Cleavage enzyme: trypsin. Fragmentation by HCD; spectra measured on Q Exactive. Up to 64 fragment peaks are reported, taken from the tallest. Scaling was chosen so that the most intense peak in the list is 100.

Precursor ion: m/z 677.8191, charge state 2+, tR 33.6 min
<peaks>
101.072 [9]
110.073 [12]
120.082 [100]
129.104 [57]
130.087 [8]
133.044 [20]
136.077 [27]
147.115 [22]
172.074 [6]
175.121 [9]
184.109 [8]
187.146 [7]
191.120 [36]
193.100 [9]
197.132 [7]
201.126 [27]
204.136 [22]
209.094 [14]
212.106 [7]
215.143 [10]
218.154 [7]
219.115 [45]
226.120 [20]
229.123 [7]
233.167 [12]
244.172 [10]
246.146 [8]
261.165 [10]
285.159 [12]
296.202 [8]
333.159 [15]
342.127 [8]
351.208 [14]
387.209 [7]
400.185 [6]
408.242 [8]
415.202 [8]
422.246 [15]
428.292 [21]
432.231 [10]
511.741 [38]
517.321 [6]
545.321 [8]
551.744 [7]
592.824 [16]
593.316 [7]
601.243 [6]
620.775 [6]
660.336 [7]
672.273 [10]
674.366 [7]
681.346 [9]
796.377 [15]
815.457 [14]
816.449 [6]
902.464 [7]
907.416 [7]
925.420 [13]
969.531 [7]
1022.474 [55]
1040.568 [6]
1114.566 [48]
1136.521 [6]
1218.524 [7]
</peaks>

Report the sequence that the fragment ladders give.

The 2+ precursor at m/z 677.8191 corresponds to a neutral mass of 1353.624 Da.

y-ion ladder, read starting at the C-terminus, from H2O plus a proton (19.018):
y1 147.115: +128.097 = K
y2 204.136: +57.021 = G
y3 351.208: +147.072 = F
y4 422.246: +71.038 = A
y6 681.346: +259.100 = maybe C(+57.02) + V, or M + Q; order not shown
y7 796.377: +115.031 = D
y8 925.420: +129.043 = E
y9 1022.474: +97.054 = P
y10 1136.521: +114.047 = N
End of the y ladder to MH+: 218.11 = maybe A + F; order not shown

Reading from the N-terminal end, the b series starts at a proton (1.007):
b2 219.115: +218.108 = maybe A + F; order not shown
b3 333.159: +114.044 = N

The steps fix [218.108 Da]NPED[259.100 Da]AFGK, where a mass stands for residues that they leave open.

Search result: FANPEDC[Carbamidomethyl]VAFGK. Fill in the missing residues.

- FA: calculated 218.106, observed 218.108
- C[Carbamidomethyl]V: calculated 259.099, observed 259.100
Its calculated mass is 1353.602 Da, and the precursor gives 1353.624.

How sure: 99%
What each peak is:
ion	m/z
Imm-F	120.082
y1-H2O	129.104
y1-NH3	130.087
Imm-C(cam)	133.044
y1	147.115
int(NP-CO)	184.109
a2	191.120
y2	204.136
int(NP)	212.106
b2	219.115
b3	333.159
y3	351.208
y4	422.246
y9 2+	511.741
int(PEDC[Carbamidomethyl]VA)	672.273
y6	681.346
y7	796.377
y8-H2O	907.416
y8	925.420
y9	1022.474
y10	1136.521